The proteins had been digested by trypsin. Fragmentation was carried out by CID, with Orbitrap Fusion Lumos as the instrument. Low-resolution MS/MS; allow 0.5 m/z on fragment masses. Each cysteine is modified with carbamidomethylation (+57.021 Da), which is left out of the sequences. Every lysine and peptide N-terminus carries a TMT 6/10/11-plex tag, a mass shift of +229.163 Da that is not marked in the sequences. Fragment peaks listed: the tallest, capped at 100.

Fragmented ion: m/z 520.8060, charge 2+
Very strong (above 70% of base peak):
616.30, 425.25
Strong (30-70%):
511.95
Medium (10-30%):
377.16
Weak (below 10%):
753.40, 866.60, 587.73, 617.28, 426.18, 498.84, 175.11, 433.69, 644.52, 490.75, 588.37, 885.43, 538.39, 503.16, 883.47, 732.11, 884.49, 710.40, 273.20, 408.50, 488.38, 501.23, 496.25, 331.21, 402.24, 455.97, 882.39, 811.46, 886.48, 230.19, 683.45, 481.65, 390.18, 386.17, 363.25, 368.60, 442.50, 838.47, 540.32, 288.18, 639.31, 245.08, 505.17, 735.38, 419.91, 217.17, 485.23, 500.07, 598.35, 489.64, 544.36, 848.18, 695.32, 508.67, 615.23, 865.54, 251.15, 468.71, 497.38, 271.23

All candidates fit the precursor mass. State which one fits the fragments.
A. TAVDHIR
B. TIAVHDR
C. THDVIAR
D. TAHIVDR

Option: A; peptide: TAVDHIR.

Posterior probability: 99%
Identified fragments: 175.11 (y1), 331.21 (b1), 377.16 (b5++), 402.24 (b2), 425.25 (y3), 426.18 (y3 isotope), 501.23 (b3), 511.95 (precursor-H2O++), 588.37 (a4), 616.30 (b4), 617.28 (b4 isotope), 710.40 (y6), 753.40 (b5), 866.60 (b6)